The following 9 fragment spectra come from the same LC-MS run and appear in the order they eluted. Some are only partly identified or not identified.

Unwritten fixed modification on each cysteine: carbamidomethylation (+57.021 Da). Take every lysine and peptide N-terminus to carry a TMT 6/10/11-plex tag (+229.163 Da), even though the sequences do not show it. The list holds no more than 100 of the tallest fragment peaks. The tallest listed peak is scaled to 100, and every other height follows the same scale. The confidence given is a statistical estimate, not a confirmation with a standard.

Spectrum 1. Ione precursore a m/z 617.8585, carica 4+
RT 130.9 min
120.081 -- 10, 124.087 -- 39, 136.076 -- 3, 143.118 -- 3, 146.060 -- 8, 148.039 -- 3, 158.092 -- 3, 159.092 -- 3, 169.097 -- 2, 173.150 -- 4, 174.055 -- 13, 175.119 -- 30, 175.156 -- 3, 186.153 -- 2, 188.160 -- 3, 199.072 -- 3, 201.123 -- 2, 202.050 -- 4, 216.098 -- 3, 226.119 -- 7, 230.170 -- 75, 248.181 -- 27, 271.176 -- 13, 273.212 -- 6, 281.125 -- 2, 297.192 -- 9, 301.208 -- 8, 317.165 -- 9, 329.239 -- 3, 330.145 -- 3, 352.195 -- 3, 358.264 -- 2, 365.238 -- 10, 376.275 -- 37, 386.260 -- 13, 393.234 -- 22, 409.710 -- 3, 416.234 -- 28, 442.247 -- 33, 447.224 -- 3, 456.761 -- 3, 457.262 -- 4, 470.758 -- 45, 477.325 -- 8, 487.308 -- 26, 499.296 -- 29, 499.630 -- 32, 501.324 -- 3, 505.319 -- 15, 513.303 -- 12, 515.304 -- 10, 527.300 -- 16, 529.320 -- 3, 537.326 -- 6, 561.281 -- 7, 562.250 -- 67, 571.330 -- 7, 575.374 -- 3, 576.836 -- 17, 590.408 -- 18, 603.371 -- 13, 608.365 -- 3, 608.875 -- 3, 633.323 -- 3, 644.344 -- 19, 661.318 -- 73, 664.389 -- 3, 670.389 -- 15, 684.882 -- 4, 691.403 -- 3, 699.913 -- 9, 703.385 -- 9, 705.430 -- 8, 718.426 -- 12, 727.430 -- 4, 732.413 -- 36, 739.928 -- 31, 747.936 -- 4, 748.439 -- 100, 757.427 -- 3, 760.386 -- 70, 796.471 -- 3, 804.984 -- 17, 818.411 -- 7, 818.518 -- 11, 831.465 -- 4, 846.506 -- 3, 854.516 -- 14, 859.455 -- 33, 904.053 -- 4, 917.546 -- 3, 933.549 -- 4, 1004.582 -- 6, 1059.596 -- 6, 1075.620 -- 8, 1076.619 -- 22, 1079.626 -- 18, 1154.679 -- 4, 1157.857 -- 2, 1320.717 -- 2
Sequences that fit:
#1 GCDVVVIPAGVPRKPGMTR as its M+1 isotope: confident
Chemical formula: C102[13C]8H189N29[15N]2O28S2; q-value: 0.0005
Matched peaks: {"y1-NH3": 158.092, "y1": 175.119, "int(PAG)": 226.119, "cleaved tag": 230.170, "b2": 447.224, "y12+++": 499.296, "y12+++ iso1": 499.630, "y5": 561.281, "b3": 562.250, "a4": 633.323, "b4": 661.318, "y10++": 664.389, "y11-NH3++": 691.403, "y11++": 699.913, "y12-NH3++": 739.928, "y12++": 748.439, "b5": 760.386, "y13-NH3++": 796.471, "y13++": 804.984, "a6": 831.465, "y14++": 854.516, "b6": 859.455, "y15++": 904.053}

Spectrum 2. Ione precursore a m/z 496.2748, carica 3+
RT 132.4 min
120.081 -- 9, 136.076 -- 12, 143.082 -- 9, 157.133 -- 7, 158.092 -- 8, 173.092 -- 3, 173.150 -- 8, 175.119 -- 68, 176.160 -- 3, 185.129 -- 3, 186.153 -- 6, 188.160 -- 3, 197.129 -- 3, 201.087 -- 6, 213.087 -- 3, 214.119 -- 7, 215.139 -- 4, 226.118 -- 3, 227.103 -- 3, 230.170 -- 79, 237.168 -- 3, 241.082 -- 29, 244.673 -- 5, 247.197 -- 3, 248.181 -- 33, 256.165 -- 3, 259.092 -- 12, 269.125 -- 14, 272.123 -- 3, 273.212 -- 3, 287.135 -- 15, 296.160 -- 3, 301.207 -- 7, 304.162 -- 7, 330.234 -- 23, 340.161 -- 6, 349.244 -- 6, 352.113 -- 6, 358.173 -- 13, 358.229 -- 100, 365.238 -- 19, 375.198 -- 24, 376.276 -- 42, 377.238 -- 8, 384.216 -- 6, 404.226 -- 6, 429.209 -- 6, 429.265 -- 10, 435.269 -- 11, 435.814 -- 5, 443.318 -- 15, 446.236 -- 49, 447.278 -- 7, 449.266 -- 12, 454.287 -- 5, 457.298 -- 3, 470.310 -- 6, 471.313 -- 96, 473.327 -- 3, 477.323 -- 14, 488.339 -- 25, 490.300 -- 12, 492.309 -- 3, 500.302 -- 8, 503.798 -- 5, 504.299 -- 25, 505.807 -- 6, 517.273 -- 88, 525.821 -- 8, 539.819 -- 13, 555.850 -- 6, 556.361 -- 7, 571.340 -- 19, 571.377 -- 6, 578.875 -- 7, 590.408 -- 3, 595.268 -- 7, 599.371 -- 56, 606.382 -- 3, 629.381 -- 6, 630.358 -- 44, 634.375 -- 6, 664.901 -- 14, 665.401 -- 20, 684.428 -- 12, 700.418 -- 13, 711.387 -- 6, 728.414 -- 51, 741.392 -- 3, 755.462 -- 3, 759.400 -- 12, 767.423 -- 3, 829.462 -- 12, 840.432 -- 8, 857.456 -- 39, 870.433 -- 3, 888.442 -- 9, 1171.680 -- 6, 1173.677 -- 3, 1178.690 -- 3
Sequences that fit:
#1 QLQEELAAAER: confident
Chemical formula: C60[13C]4H108N17[15N]O22; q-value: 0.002
Matched peaks: {"int(AA)": 143.082, "int(LA-CO)": 157.133, "y1-NH3": 158.092, "int(AE-CO)": 173.092, "y1": 175.119, "int(LA)": 185.129, "int(AE)": 201.087, "int(AAA)": 214.119, "cleaved tag": 230.170, "int(EE-H2O)": 241.082, "int(LAA)": 256.165, "int(EE)": 259.092, "int(AAE)": 272.123, "y2-NH3": 287.135, "y2": 304.162, "a1": 330.234, "y3-NH3": 358.173, "b1": 358.229, "y3": 375.198, "y4-NH3": 429.209, "a2": 443.318, "y4": 446.236, "b2-NH3": 454.287, "b2": 471.313, "y5": 517.273, "a3": 571.377, "b3": 599.371, "y6": 630.358, "a4": 700.418, "b4-NH3": 711.387, "b4": 728.414, "y7-H2O": 741.392, "y7": 759.400, "a5": 829.462, "b5-NH3": 840.432, "b5": 857.456, "y8-H2O": 870.433, "y8": 888.442}

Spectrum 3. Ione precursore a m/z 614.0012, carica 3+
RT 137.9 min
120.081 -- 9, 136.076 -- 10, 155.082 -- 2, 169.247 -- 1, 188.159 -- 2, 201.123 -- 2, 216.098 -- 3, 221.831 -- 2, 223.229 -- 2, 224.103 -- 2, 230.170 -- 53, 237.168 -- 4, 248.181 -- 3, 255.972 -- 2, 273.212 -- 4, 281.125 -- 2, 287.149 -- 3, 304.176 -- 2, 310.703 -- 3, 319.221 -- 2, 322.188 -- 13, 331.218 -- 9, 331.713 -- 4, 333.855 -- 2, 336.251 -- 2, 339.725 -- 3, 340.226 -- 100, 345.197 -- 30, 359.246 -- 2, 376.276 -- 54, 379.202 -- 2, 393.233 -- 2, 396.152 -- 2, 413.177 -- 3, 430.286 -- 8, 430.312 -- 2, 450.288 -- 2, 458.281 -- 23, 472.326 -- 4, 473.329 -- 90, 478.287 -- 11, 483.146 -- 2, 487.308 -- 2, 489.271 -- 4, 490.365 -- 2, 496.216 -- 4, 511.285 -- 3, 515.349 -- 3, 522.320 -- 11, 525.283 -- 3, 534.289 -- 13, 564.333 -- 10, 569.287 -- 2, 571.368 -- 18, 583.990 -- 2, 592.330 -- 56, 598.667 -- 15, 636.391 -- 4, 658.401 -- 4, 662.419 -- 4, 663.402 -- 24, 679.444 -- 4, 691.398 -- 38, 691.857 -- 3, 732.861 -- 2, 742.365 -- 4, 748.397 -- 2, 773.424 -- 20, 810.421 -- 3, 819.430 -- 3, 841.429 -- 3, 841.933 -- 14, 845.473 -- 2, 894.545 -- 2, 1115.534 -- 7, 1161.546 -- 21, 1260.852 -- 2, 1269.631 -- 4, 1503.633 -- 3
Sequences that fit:
#1 DIISDTS(+27.99)GDFRK: tentative
#2 DIISDT(+27.99)SGDFRK: tentative
The peaks do not settle the modification site.
Matched peaks (best match): {"F immonium": 120.081, "int(IS)": 201.123, "cleaved tag": 230.170, "int(FR)": 304.176, "y3-NH3++": 331.713, "y3++": 340.226, "b1": 345.197, "y1-NH3": 359.246, "y1": 376.276, "a2": 430.286, "b2": 458.281, "y2-NH3": 515.349, "y7-H2O++": 525.283, "y7++": 534.289, "b3": 571.368, "b4": 658.401, "y3-NH3": 662.419, "y3": 679.444, "y10++": 691.857, "b11++": 732.861, "y11++": 748.397, "b5": 773.424, "b9": 1161.546, "y9": 1269.631}

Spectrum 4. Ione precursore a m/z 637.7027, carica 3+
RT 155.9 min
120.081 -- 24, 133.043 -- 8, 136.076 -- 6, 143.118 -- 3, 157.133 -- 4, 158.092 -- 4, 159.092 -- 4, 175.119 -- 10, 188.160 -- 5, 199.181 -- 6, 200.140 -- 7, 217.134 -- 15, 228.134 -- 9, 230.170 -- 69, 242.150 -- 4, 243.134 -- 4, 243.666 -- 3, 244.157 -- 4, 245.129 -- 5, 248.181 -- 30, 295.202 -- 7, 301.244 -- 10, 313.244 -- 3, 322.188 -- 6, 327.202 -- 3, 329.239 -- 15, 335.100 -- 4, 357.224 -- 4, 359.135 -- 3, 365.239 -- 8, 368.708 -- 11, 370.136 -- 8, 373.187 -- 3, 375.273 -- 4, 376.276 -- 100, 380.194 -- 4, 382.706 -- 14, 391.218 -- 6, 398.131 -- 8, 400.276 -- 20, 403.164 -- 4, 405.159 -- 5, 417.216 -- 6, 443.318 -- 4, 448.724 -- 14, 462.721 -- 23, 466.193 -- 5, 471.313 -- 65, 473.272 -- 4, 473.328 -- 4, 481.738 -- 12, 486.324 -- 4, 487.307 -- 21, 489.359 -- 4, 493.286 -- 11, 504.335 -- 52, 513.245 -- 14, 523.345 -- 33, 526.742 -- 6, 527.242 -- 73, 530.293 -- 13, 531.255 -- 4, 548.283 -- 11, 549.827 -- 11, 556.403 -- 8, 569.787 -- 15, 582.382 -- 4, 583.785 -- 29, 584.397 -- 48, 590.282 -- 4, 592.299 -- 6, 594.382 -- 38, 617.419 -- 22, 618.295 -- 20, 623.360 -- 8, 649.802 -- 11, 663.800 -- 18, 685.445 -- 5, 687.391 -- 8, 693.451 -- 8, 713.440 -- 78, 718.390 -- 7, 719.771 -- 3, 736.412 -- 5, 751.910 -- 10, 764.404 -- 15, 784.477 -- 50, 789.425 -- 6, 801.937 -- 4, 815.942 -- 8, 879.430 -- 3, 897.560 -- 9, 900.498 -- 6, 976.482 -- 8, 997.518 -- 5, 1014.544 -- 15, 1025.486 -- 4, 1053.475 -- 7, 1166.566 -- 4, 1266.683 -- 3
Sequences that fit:
#1 VAAIEALND(-18.01)GELQK: tentative
#2 VAAIEALNDGE(-18.01)LQK: doubtful
The peaks do not settle the modification site.
Matched peaks (best match): {"cleaved tag": 230.170, "y2-NH3++": 244.157, "a1": 301.244, "b1": 329.239, "y1": 376.276, "int(ND(-18.01)GE)": 398.131, "b2": 400.276, "a3": 443.318, "b3": 471.313, "y2-H2O": 486.324, "y2-NH3": 487.307, "y2": 504.335, "a4": 556.403, "b4": 584.397, "y3": 617.419, "a5": 685.445, "b5": 713.440, "b6": 784.477, "b7": 897.560, "y6": 900.498, "y7-NH3": 997.518, "y7": 1014.544}

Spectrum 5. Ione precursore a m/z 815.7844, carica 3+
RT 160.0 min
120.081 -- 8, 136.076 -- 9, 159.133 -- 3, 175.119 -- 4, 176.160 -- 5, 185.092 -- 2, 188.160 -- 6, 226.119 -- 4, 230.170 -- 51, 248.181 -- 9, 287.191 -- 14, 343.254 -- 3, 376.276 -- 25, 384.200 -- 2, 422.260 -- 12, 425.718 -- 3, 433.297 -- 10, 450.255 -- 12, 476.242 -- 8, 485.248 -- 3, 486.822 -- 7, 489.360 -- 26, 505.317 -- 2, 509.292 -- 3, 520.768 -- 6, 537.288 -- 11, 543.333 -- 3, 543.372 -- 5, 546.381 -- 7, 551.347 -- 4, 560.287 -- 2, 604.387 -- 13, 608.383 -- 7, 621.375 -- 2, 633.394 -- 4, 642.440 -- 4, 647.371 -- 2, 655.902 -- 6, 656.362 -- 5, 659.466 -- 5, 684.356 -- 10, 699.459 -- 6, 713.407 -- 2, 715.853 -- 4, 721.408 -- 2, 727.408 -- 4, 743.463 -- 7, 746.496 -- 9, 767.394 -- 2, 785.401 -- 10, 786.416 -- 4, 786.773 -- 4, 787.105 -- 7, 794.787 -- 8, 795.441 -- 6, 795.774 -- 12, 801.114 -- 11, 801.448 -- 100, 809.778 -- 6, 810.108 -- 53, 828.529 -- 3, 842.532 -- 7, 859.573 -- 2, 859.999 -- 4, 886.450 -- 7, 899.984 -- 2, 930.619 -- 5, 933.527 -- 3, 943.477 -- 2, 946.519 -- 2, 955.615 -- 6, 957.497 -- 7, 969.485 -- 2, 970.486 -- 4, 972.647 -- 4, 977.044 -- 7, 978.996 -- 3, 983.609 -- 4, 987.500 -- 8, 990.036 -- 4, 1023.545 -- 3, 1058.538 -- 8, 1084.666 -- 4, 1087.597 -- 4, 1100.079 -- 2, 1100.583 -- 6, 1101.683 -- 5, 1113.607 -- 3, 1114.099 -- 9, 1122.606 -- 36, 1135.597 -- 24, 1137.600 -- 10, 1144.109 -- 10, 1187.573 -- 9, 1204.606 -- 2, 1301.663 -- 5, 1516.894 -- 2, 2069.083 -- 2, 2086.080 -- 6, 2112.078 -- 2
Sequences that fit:
#1 GYSFTTTAEREIVRDIK as its M+1 isotope: fairly confident
Chemical formula: C103[13C]8H180N26[15N]2O33; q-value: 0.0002
Matched peaks: {"F immonium": 120.081, "Y immonium": 136.076, "cleaved tag": 230.170, "b1": 287.191, "y1": 376.276, "a2": 422.260, "b2": 450.255, "y6++": 486.822, "y2": 489.360, "a3": 509.292, "b3": 537.288, "y7++": 551.347, "y3": 604.387, "a4": 656.362, "b4": 684.356, "y4-NH3": 743.463, "b5-H2O": 767.394, "b5": 785.401, "precursor-NH3+++": 809.778, "precursor-NH3+++ iso1": 810.108, "y5-NH3": 842.532, "b6": 886.450, "y6-NH3": 955.615, "b7-H2O": 969.485, "b7-H2O iso1": 970.486, "y6": 972.647, "b7": 987.500, "b8": 1058.538, "y7-NH3": 1084.666, "y7": 1101.683, "b9": 1187.573, "b16": 2069.083}

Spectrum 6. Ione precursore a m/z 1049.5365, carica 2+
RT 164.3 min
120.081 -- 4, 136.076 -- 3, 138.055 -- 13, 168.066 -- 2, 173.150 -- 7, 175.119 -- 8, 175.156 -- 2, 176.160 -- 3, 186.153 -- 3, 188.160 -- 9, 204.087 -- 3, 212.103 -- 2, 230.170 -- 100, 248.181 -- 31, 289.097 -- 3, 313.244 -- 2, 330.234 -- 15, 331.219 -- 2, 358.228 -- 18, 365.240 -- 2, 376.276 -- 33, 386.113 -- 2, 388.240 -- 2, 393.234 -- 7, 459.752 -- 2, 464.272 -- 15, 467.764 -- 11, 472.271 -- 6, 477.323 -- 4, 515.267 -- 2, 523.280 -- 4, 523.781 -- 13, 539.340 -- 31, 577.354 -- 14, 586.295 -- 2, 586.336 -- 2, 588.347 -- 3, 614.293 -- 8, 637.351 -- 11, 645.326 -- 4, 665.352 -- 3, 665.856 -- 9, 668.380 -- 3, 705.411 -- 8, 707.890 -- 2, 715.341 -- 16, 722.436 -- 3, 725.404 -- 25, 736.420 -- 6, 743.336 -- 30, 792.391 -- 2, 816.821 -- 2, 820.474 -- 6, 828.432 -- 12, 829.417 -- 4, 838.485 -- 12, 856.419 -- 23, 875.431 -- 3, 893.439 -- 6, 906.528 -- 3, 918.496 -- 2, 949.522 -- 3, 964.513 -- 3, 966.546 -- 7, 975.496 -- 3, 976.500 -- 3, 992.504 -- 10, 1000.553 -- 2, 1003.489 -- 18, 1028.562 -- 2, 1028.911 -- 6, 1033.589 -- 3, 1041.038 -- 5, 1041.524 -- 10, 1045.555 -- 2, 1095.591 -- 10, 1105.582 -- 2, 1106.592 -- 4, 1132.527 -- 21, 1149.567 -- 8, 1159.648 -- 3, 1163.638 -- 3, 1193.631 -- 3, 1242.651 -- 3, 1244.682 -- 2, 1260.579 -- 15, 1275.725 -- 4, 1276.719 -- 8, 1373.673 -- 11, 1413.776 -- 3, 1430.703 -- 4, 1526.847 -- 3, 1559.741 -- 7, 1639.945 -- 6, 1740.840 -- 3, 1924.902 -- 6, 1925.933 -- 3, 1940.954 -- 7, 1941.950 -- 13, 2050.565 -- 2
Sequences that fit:
#1 QNCE(-18.01)LFEQLGEYK: fairly confident
Chemical formula: C88[13C]8H146N20[15N]2O28S; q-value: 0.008
Matched peaks: {"F immonium": 120.081, "Y immonium": 136.076, "cleaved tag": 230.170, "a1": 330.234, "b1": 358.228, "y1": 376.276, "int(NCE(-18.01))": 386.113, "b2": 472.271, "y2": 539.340, "b3-H2O": 614.293, "y3": 668.380, "a4": 715.341, "y4": 725.404, "b4": 743.336, "y5-H2O": 820.474, "y5": 838.485, "b5": 856.419, "y6-NH3": 949.522, "y6": 966.546, "a6": 975.496, "a6 iso1": 976.500, "b6": 1003.489, "y7": 1095.591, "b7": 1132.527, "y8": 1242.651, "b8": 1260.579, "b9": 1373.673, "b10": 1430.703, "b11": 1559.741, "y12": 1740.840}

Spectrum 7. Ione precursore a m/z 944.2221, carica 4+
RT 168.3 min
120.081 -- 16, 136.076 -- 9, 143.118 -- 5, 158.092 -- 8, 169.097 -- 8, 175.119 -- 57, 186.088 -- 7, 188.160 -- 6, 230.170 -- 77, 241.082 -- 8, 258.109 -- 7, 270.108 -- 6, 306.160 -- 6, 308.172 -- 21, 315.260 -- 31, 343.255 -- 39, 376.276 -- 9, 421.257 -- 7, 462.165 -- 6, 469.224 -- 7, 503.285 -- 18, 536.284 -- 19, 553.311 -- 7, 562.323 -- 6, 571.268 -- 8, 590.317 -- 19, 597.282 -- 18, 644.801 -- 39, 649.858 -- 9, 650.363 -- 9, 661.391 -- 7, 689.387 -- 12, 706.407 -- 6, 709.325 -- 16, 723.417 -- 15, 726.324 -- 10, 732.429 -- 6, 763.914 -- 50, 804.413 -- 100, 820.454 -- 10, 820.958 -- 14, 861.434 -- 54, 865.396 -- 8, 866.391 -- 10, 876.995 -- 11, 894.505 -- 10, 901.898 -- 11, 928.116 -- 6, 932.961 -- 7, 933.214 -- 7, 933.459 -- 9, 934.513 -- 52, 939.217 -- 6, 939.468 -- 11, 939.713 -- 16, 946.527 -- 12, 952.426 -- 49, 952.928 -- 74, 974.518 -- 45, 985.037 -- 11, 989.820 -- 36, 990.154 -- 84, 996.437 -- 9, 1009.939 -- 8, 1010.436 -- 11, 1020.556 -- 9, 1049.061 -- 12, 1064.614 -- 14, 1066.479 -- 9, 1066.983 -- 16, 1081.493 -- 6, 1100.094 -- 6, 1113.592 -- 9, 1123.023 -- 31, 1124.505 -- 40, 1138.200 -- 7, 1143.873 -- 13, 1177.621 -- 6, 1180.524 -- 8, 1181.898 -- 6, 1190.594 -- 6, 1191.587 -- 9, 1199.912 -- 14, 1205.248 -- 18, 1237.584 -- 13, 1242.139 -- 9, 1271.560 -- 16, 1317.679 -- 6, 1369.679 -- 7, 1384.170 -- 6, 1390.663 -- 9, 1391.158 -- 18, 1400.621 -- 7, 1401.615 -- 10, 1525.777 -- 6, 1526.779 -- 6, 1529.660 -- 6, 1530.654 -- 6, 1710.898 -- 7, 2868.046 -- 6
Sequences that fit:
#1 ICSVDGIPARLDILDTAGQEEFGAMREQYMR as its M+3 isotope: confident
Chemical formula: C158[13C]4H261N44[15N]O52S3; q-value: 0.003
Matched peaks: {"F immonium": 120.081, "Y immonium": 136.076, "y1-NH3": 158.092, "int(PA)": 169.097, "y1": 175.119, "int(GQ)": 186.088, "cleaved tag": 230.170, "int(QE)": 258.109, "y2": 306.160, "a1": 315.260, "b1": 343.255, "int(CSVD)": 462.165, "y3": 469.224, "b2": 503.285, "int(PARLD)": 553.311, "a3": 562.323, "y9++": 571.268, "b3": 590.317, "y4": 597.282, "y10++": 644.801, "b10++": 649.858, "b10++ iso1": 650.363, "a4": 661.391, "b4": 689.387, "b11++": 706.407, "y11++": 709.325, "y5": 726.324, "b12++": 763.914, "b5": 804.413, "b13++": 820.454, "b13++ iso1": 820.958, "b6": 861.434, "y6-NH3": 865.396, "y14++": 866.391, "b14++": 876.995, "y15++": 901.898, "b15++": 934.513, "precursor-NH3++++": 939.217, "precursor-NH3++++ iso1": 939.468, "precursor-NH3++++ iso2": 939.713, "a7": 946.527, "y16++": 952.426, "y16++ iso1": 952.928, "b7": 974.518, "b16++": 985.037, "y26+++": 989.820, "y26+++ iso1": 990.154, "y7-NH3": 996.437, "y17++": 1009.939, "y17++ iso1": 1010.436, "b17++": 1020.556, "b18++": 1049.061, "y18++": 1066.479, "y18++ iso1": 1066.983, "y19++": 1123.023, "y9-NH3": 1124.505, "b20++": 1177.621, "b21++": 1242.139, "y10-NH3": 1271.560, "y24-NH3++": 1390.663, "y24-NH3++ iso1": 1391.158, "y11-NH3": 1400.621, "y11-NH3 iso1": 1401.615, "y12-NH3": 1529.660, "y12-NH3 iso1": 1530.654}

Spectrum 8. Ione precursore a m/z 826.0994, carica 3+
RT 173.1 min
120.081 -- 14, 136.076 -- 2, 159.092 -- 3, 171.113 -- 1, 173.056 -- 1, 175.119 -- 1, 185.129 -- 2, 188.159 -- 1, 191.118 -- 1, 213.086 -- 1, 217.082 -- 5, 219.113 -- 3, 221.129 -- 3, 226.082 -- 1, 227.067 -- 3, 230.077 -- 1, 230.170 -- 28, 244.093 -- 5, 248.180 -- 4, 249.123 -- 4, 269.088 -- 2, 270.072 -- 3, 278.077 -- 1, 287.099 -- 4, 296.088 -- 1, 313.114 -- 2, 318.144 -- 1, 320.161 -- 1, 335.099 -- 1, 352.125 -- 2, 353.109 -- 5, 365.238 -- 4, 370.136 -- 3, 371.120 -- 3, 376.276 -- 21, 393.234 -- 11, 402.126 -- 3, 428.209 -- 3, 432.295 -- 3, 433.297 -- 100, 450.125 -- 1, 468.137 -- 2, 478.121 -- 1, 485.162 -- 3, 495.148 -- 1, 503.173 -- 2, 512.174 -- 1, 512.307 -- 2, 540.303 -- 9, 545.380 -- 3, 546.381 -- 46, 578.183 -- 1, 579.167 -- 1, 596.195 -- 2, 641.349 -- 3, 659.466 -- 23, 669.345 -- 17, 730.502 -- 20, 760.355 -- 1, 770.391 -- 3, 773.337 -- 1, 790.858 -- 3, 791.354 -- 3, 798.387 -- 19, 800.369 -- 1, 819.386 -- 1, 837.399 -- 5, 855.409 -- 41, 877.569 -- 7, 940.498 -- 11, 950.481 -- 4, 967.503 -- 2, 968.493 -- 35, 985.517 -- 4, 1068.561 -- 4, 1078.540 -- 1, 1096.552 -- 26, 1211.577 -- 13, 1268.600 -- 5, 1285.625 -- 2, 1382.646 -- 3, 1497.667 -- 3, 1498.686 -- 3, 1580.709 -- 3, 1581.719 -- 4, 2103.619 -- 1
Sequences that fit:
#1 YFEEGLQDGNDTFALLGK as its M+1 isotope: confident
Chemical formula: C107[13C]8H173N23[15N]2O35; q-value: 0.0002
Matched peaks: {"F immonium": 120.081, "Y immonium": 136.076, "int(GL)": 171.113, "int(DG)": 173.056, "int(AL)": 185.129, "int(FA-CO)": 191.118, "int(DT)": 217.082, "int(FA)": 219.113, "int(TF-CO)": 221.129, "int(ND)": 230.077, "cleaved tag": 230.170, "int(QD)": 244.093, "int(TF)": 249.123, "int(DGN)": 287.099, "int(TFA)": 320.161, "a1": 365.238, "y1": 376.276, "b1": 393.234, "int(DGND)": 402.126, "y2": 433.297, "a2": 512.307, "b2": 540.303, "y3": 546.381, "a3": 641.349, "y4": 659.466, "b3": 669.345, "y5": 730.502, "a4": 770.391, "b4": 798.387, "b5-H2O": 837.399, "b5": 855.409, "y6": 877.569, "a6": 940.498, "b6-H2O": 950.481, "b6": 968.493, "a7": 1068.561, "b7-H2O": 1078.540, "b7": 1096.552, "b8": 1211.577, "b9": 1268.600, "b10": 1382.646, "b11": 1497.667, "b12-H2O": 1580.709, "b12-H2O iso1": 1581.719}

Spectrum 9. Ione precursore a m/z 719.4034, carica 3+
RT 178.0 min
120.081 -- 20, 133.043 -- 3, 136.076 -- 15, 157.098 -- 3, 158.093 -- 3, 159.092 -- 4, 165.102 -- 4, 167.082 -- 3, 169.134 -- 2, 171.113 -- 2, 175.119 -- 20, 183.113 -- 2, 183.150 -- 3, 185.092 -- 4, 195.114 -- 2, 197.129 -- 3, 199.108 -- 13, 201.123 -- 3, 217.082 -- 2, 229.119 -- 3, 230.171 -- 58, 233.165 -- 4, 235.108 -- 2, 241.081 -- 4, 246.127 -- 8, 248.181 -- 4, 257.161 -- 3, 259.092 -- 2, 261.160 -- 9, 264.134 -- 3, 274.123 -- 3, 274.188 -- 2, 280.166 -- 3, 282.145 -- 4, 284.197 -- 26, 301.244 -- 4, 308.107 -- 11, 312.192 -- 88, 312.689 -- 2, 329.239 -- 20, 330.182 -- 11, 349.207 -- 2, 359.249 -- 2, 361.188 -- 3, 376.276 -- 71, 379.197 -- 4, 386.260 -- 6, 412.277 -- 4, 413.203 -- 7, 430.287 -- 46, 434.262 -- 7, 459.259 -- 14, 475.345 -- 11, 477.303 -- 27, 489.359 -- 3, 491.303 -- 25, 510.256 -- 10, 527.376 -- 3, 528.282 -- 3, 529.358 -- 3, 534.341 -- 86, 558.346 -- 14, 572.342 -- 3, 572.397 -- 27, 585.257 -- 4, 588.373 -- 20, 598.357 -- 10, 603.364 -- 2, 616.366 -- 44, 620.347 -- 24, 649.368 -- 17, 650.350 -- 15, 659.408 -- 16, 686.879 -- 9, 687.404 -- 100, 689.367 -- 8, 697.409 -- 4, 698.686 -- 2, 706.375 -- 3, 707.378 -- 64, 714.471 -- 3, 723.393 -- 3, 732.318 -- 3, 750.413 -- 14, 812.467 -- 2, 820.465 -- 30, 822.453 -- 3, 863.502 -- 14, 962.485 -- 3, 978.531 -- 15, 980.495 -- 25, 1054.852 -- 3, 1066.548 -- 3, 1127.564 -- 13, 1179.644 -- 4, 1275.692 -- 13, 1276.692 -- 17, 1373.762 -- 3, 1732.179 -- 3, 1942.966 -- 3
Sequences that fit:
#1 VTWAPPPSIDLTN(+0.98)FLVR: confident
Chemical formula: C99[13C]4H159N22[15N]O27; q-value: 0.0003
Matched peaks: {"F immonium": 120.081, "y1-NH3": 158.093, "W immonium": 159.092, "y1": 175.119, "cleaved tag": 230.171, "y2-NH3": 257.161, "int(PPS-H2O)": 264.134, "y2": 274.188, "int(PPS)": 282.145, "a1": 301.244, "b1": 329.239, "int(PPPS)": 379.197, "b2-H2O": 412.277, "int(PSID)": 413.203, "b2": 430.287, "int(PPSID)": 510.256, "y4": 534.341, "a3": 588.373, "b3-H2O": 598.357, "b3": 616.366, "y5": 649.368, "a4": 659.408, "y12++": 686.879, "b4": 687.404, "y6": 750.413, "y7": 863.502, "y8": 978.531, "y11": 1275.692, "y11 iso1": 1276.692}

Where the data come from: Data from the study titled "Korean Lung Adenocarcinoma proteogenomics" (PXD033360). Sample source (organism): Homo sapiens. The digestion used trypsin. Acquisition details: instrument Q Exactive, fragmentation HCD.